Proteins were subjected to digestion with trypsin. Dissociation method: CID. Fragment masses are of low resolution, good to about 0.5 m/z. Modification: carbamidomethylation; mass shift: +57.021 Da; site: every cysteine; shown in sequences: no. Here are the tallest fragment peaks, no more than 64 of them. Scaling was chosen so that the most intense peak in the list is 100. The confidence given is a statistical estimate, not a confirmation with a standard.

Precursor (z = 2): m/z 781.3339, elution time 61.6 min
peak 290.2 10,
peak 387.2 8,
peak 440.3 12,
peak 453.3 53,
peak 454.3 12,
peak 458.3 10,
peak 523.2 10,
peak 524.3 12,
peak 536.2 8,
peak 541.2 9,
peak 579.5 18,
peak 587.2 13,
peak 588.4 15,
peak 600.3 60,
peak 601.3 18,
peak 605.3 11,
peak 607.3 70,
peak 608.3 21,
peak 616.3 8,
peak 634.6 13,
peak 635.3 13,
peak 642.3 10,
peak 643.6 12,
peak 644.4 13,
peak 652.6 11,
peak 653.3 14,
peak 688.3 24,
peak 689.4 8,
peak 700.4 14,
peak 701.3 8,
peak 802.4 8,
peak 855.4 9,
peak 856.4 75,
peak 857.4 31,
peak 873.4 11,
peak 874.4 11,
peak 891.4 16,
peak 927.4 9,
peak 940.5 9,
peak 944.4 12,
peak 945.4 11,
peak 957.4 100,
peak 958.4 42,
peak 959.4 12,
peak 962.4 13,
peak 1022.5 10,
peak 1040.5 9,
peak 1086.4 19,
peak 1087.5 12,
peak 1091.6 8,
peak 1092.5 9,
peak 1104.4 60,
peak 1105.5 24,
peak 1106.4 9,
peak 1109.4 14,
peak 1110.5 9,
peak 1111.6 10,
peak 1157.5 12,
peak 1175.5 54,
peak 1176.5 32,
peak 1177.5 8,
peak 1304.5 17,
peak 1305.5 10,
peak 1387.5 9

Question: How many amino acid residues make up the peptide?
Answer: 14 residues.

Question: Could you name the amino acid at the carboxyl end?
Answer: Arginine, R.

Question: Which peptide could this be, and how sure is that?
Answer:
* GSIEAM(ox)TNAAM(ox)YDR, probability 0.99

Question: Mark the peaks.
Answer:
957.4: y8
856.4: y7
600.3: y4
1104.4: y9
1175.5: y10
453.3: y3
958.4: y8 iso1
1176.5: y10 iso1
857.4: y7 iso1
688.3: b7-H2O
1105.5: y9 iso1
1086.4: y9-H2O
601.3: y4 iso1
1304.5: y11
891.4: b9
588.4: y10++
1109.4: b11
587.2: b6-H2O
962.4: b10
440.3: b5-H2O
944.4: b10-H2O
1157.5: y10-H2O
454.3: y3 iso1
605.3: b6
873.4: b9-H2O
290.2: y2
458.3: b5
1305.5: y11 iso1
1110.5: b11 iso1
1092.5: b11-NH3
1387.5: b13
689.4: b7-H2O iso1
802.4: b8-H2O
387.2: b4

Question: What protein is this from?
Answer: diguanylate cyclase (B9G79_14755, A0A1Z3NB86, Bdellovibrio bacteriovorus), residues 133 to 146.

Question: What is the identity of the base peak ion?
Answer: m/z 957.4 = y8; the last 8 residues (TNAAMYDR), charge 1+.

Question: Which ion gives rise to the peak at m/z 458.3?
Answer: The signal at m/z 458.3 corresponds to b5, namely the first 5 residues (GSIEA), charge 1+.